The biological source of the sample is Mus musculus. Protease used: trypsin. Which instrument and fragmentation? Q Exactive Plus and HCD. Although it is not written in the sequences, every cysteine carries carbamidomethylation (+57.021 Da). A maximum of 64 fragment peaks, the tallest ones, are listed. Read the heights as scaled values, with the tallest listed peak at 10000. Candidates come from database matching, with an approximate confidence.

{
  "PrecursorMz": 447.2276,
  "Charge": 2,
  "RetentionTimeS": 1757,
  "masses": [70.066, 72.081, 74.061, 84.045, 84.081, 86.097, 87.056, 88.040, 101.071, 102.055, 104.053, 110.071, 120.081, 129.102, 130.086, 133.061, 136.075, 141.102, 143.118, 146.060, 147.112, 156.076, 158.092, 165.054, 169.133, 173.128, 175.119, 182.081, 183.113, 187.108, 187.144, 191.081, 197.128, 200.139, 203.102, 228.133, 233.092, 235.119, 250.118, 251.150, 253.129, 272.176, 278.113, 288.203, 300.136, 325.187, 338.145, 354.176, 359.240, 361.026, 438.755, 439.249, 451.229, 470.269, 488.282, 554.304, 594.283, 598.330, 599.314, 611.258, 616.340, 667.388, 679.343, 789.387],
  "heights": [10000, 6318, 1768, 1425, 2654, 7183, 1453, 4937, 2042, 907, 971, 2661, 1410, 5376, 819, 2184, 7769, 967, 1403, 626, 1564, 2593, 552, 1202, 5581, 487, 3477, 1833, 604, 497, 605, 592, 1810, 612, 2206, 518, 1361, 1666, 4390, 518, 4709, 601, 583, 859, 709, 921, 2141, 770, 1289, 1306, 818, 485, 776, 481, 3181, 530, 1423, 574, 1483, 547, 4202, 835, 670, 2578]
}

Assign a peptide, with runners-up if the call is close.
NYQEALR [secure]

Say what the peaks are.
175.119 [y(1)+], 288.203 [y(2)+], 359.240 [y(3)+], 488.282 [y(4)+], 616.340 [y(5)+], 278.113 [b(2)+], 158.092 [y(1)-NH3+], 470.269 [y(4)-H2O+], 598.330 [y(5)-H2O+], 599.314 [y(5)-NH3+], 87.056 [a(1)+], 250.118 [a(2)+], 84.045 [immonium E-H2O], 86.097 [immonium L/I], 101.071 [immonium Q], 102.055 [immonium E], 136.075 [immonium Y]

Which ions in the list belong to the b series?
b2.

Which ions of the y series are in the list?
y1, y2, y3, y4 and y5.

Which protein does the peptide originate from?
Vacuolar protein sorting-associated protein 11 homolog (Vps11, Q91W86), residues 525 to 531.